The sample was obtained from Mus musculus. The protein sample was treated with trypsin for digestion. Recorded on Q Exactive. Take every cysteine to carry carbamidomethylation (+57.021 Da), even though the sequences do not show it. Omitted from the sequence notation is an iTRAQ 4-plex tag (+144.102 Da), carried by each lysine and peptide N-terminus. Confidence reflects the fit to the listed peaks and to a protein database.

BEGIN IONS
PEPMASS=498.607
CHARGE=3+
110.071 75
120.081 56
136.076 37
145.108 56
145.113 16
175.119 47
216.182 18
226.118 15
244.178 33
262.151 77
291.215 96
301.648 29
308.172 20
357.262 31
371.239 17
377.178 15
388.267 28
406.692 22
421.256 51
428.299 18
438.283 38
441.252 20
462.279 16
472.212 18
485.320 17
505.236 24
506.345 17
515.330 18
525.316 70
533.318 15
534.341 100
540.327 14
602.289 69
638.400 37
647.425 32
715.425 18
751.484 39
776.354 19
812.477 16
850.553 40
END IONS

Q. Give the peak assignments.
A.
b3	534.341
y2	262.151
y5	602.289
tag ion	145.108
b2	421.256
y1	175.119
Y immonium	136.076
b4	647.425
y5^2	301.648
y4	505.236
b1	308.172
y7	776.354
a3	506.345
y3	377.178

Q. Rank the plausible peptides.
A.
#1 YLLLASSPQDSR [99%]